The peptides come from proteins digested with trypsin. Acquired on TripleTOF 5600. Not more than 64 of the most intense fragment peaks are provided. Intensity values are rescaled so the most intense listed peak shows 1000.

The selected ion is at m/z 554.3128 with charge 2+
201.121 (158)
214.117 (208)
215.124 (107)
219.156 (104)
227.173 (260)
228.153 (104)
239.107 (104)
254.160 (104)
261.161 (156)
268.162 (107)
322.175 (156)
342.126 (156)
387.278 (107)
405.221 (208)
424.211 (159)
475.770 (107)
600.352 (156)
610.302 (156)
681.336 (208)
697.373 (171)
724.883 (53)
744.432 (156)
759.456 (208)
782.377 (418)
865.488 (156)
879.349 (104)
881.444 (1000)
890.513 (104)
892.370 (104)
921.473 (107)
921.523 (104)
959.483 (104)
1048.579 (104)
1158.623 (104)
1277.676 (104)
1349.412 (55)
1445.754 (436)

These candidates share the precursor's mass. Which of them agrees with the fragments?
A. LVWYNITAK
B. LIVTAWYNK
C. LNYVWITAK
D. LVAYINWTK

Choice B (LIVTAWYNK). Per candidate, the matched b and y ions number 0 for A, 6 for B, 0 for C and 0 for D.

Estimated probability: 99%
Ion assignments: 424.211 y3 | 610.302 y4 | 681.336 y5 | 782.377 y6 | 881.444 y7 | 227.173 b2